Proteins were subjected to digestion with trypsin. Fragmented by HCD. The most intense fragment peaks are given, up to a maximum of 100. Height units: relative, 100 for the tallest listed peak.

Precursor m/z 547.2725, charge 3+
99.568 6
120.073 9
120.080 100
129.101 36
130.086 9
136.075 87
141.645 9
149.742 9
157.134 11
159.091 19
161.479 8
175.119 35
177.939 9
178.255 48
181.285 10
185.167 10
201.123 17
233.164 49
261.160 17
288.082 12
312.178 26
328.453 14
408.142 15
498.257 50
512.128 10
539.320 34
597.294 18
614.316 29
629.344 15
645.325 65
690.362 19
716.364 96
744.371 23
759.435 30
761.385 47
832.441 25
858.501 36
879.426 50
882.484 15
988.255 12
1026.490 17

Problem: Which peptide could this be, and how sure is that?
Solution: KEVEQFYAFWHR (confident, 99%)

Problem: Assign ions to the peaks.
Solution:
120.080	Imm-F
136.075	Imm-Y
159.091	Imm-W
175.119	y1
312.178	y2
498.257	y3
597.294	b5-NH3
614.316	b5
645.325	y4
716.364	y5
761.385	b6
879.426	y6
1026.490	y7

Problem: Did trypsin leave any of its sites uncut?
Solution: Number missed: 1, directly after K1.

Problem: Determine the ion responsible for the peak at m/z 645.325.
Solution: The identity of the m/z 645.325 peak is y4: the last 4 residues (FWHR), charge 1+.

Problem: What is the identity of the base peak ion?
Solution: m/z 120.080: Imm-F, the immonium ion of phenylalanine.

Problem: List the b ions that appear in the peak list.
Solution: b5 and b6.